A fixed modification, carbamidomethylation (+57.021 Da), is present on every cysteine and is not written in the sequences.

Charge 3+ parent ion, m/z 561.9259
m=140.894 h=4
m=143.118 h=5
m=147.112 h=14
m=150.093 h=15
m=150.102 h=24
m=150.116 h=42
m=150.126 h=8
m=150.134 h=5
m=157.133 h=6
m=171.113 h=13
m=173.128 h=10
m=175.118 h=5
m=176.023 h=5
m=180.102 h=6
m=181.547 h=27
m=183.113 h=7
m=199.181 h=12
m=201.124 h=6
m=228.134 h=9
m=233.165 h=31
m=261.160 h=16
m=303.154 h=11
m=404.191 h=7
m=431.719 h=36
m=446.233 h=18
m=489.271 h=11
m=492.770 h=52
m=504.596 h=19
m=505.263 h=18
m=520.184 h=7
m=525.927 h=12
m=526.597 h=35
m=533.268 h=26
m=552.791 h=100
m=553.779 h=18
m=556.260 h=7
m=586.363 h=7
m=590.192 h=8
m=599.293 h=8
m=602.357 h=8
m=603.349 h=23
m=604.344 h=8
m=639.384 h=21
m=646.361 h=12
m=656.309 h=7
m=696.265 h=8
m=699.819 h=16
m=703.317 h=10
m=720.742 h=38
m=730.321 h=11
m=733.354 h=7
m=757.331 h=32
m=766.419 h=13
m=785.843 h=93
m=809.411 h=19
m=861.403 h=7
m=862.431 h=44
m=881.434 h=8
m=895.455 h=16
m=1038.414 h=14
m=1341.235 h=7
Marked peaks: 175.118 = y(1)+ +R, 446.233 = y(4)+ +PSS, 533.268 = y(5)+ +S, 646.361 = y(6)+ +I, 809.411 = y(7)+ +Y, 656.309 = y(11)++, 699.819 = y(12)++ +S, 757.331 = y(13)++ +D, 785.843 = y(14)++ +G, 171.113 = b(2)+ +LG, 1038.414 = b(9)+, 143.118 = a(2)+
Sequences that fit:
* LGDSDSHYYISPSSR	very high
PTMs: none; Share of listed intensity explained: 24%; Bonds covered: 9 of 14; Source protein: Guanine nucleotide exchange factor for Rab-3A (Rab3il1, Q8VDV3); Protein's organism: Mus musculus; Neutral mass: 1682.756 Da; Stretches of unproven order: D5-Y8, P12-S14

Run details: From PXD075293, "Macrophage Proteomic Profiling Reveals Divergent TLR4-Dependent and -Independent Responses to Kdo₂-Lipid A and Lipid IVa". Sample: Mus musculus. Immortalized mouse bone-marrow-derived macrophages were stimulated with hexa-acylated Kdo2-lipid A or tetra-acylated lipid IVa extracellularly, by transfection, or by Pam3CSK4 priming followed by transfection (non-canonical inflammasome stimulation), and profiled by label-free proteomics. These runs are a pilot comparing acyloxyacyl hydrolase (AOAH) knockout and wild-type macrophages under double stimulation with Kdo2-lipid A. Sample details: strain: immortalized bone-marrow-derived macrophages (iBMDM); material: cells; genotype: wild type; treatment: Pam3CSK4 priming then transfected Kdo2-lipid A (double stimulation); time: 6 h priming then 24 h transfection. Proteolysis: trypsin. Acquisition details: instrument LTQ Orbitrap Elite, fragmentation HCD.